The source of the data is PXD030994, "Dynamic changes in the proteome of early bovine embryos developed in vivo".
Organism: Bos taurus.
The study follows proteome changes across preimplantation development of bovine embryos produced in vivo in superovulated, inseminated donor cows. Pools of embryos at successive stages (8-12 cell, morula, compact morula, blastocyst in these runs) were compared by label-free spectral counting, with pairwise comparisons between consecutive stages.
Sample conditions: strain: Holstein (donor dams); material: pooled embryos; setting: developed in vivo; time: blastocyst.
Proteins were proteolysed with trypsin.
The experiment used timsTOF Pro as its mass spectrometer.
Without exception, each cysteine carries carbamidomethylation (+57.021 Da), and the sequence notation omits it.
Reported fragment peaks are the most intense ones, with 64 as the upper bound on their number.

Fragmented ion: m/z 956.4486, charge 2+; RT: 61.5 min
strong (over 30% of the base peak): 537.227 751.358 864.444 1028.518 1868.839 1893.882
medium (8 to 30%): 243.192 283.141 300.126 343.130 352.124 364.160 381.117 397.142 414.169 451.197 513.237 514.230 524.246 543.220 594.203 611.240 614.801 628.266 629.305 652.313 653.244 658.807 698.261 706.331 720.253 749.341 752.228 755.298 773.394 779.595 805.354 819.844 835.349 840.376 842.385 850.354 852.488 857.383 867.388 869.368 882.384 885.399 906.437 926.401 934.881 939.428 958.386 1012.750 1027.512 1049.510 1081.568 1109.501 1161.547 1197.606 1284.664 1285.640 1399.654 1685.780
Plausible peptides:
  NNNAVDSGIYLTIEM(+15.99)NK | 0.99
Explained intensity: 39% | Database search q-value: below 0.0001 | Measured neutral mass: 1910.883 Da | Residues whose order the peaks leave open: G8-I9, T12-I13, E14-K17
Annotated peaks:
m/z 300.126: int NNA
m/z 343.130: b3
m/z 397.142: b4-NH3
m/z 414.169: b4
m/z 513.237: b5
m/z 537.227: y4
m/z 611.240: b6-NH3
m/z 628.266: b6
m/z 698.261: b7-NH3
m/z 751.358: y6
m/z 755.298: b8-NH3
m/z 864.444: y7
m/z 867.388: b9-H2O
m/z 885.399: b9
m/z 1027.512: y8
m/z 1161.547: b11
m/z 1197.606: y10
m/z 1399.654: y12